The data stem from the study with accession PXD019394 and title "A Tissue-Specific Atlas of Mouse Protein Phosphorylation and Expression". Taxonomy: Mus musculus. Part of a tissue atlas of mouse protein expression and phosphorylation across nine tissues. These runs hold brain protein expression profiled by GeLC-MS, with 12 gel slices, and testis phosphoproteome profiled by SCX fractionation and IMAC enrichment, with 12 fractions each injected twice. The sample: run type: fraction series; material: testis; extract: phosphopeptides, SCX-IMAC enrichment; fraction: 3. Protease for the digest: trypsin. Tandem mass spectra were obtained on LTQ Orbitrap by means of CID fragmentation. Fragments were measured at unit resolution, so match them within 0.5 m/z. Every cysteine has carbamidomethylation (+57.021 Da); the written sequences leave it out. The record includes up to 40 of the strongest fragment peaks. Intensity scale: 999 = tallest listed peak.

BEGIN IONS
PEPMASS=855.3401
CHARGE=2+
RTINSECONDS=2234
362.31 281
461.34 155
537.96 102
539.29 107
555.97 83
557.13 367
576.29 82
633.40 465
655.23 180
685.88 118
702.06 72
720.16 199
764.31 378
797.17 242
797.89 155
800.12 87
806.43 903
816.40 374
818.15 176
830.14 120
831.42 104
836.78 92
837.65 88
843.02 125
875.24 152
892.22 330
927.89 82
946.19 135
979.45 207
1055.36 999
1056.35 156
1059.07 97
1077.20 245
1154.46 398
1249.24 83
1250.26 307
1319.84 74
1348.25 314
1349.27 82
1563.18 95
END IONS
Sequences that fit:
- S(ph)GDSEVYQMGDVSQK 65%
- SGDS(ph)EVYQMGDVSQK 35%
Too few site-determining ions to place the modification firmly.
From protein: Single-stranded DNA-binding protein, mitochondrial (Ssbp1, Q9CYR0) | Location: 67-81 | Protein's organism: Mus musculus | Measured neutral mass: 1708.666 Da
Fragment assignments for the leading candidate: 1055.36 -> y9, 806.43 -> parent-H3PO4++, 633.40 -> y6, 1154.46 -> y10, 764.31 -> y7, 557.13 -> b6-H3PO4, 892.22 -> y8, 1348.25 -> b12, 1250.26 -> b12-H3PO4, 362.31 -> y3, 1077.20 -> b9, 979.45 -> b9-H3PO4, 720.16 -> b7-H3PO4, 655.23 -> b6, 818.15 -> b7, 1056.35 -> y9 isotope, 461.34 -> y4, 875.24 -> y8-NH3, 946.19 -> b8, 685.88 -> y12++, 537.96 -> b5-H2O, 1059.07 -> b9-H2O, 800.12 -> b7-H2O, 1249.24 -> b11, 555.97 -> b5, 1349.27 -> b12 isotope, 576.29 -> y5